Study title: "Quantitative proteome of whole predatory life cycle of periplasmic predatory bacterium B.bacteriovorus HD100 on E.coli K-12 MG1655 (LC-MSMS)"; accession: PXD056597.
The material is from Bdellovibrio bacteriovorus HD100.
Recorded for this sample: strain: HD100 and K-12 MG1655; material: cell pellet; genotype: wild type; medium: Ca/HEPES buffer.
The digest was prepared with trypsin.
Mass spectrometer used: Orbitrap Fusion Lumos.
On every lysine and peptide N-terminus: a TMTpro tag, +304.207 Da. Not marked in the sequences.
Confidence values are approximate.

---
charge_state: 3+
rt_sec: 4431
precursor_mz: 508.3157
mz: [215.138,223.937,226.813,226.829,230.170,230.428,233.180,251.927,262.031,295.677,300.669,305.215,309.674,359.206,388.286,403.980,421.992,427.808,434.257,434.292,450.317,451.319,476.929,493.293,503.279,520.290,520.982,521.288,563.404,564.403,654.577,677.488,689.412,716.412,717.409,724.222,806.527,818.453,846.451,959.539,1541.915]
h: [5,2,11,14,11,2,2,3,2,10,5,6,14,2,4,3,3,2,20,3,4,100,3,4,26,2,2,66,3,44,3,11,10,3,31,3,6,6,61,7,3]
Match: ESPVELLK, near certain
Modified residues: only the fixed ones | Chemical formula: C57[13C]14H121N11[15N]4O20 | Calculated mass: 1521.9263 Da | Bonds covered: 6 of 7 | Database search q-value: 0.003 | Protein match: Ribosomal protein uS12 methylthiotransferase RimO (rimO, Q6MGT1) | Protein positions: 225-232 | Organism: Bdellovibrio bacteriovorus | Measured neutral mass: 1521.925 Da | Order not fixed by the main ion series: P3-V4
Peaks accounted for:
y1 451.319
y2 564.403
y3 677.488
y4 806.527
b1 434.257
b2 521.288
b4 717.409
b5 846.451
b6 959.539
y1-NH3 434.292
b2-H2O 503.279
a2 493.293
a4 689.412
a5 818.453
intact tag 305.215